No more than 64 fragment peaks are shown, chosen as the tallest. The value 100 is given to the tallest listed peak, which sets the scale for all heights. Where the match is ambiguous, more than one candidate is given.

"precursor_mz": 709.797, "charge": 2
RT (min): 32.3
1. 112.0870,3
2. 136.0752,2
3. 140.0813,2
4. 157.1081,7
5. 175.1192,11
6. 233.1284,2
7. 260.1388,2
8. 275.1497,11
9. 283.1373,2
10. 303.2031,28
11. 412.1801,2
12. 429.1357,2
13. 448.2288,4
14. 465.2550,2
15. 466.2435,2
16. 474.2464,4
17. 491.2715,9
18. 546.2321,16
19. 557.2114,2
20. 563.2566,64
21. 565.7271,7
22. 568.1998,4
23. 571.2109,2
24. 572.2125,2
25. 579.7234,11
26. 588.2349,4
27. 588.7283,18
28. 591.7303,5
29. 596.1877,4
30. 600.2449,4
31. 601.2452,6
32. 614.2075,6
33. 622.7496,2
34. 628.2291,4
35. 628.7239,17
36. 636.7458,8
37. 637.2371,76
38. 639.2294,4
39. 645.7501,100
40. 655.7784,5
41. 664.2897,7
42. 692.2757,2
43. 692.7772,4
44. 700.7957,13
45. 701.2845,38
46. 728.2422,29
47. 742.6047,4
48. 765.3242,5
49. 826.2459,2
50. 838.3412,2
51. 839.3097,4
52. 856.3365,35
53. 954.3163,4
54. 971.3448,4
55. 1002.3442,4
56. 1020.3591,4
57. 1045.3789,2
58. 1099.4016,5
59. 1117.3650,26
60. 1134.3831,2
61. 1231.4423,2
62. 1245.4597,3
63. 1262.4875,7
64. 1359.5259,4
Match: RYQDFHC[+57.0215]ENK + a sodium ion in place of a proton (+21.982 Da) (site open)
Confidence: 0.90
Protein match: Uncharacterized protein (CKM354_000434500, A0A9P3FBE7)
Interpreted peaks: immonium R-NH3 = 112.0870, immonium Y = 136.0752, y3 = 412.1801, b3 = 448.2288, b4-NH3 = 546.2321, b4 = 563.2566, b8-NH3²⁺ = 571.2109, y4 = 572.2125, b8²⁺ = 579.7234, int(FHC[+57.0215]E[+21.9819]) = 596.1877, b9-NH3²⁺ = 628.2291, b9²⁺ = 636.7458, precursor-H2O²⁺ = 700.7957, precursor-NH3²⁺ = 701.2845, y6-NH3 = 839.3097, y6 = 856.3365, y9-NH3 = 1245.4597, y9 = 1262.4875

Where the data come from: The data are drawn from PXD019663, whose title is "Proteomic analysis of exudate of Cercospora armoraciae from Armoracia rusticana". The biological source of the sample is Cercospora armoraciae. Exudate collected after 20 days on PDA; cold acetone precipitation, urea/SDS solubilisation, DTT/iodoacetamide, filter-aided trypsin digestion; nano-LC C18 120 min gradient on Q Exactive, data-dependent HCD MS/MS, label-free. Sample conditions: material: hyphal exudate droplets; medium: potato dextrose agar; time: 20 days growth. Proteins were proteolysed with trypsin. MS/MS acquired on Orbitrap Fusion Lumos.